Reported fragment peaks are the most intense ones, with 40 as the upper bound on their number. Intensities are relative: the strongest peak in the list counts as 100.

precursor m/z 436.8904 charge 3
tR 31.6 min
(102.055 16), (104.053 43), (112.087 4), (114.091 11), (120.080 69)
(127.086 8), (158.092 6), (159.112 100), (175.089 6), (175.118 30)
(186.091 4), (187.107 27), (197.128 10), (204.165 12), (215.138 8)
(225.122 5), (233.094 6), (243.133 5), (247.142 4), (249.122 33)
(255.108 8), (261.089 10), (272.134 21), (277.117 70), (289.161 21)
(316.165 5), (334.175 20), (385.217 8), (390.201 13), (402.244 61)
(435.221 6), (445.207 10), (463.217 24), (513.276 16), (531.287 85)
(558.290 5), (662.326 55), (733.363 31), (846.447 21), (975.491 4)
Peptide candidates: {"SVFEIAMELNR": 0.99}
Modified residues: none
Chemical formula: C57H93N15O18S
Mass error: -3.8 ppm
Bond coverage: 9 of 10
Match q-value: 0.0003
Source protein: Lipoamide acyltransferase component of branched-chain alpha-keto acid dehydrogenase complex, mitochondrial (Dbt, P53395)
Residues: 366-376
Species: Mus musculus
Measured neutral mass: 1307.649 Da
Labelled peaks:
ion	m/z
Imm-E	102.055
Imm-M	104.053
Imm-R-NH3	112.087
Imm-F	120.080
y1-NH3	158.092
a2	159.112
y1	175.118
b2	187.107
EI-CO internal	215.138
EI-H2O internal	225.122
ME-CO internal	233.094
EI internal	243.133
VF internal	247.142
FE-CO internal	249.122
ME internal	261.089
y2-NH3	272.134
FE internal	277.117
y2	289.161
b3-H2O	316.165
b3	334.175
y3-NH3	385.217
FEI internal	390.201
y3	402.244
a4	435.221
b4-H2O	445.207
b4	463.217
y4-H2O	513.276
y4	531.287
b5-H2O	558.290
y5	662.326
y6	733.363
y7	846.447
y8	975.491

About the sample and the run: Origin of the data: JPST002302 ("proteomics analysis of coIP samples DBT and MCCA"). Origin (species): Mus musculus. Recorded for this sample: genotype: wild type; treatment: anti-DBT antibody pull-down. Protease used: trypsin. Measured on Q Exactive (HCD).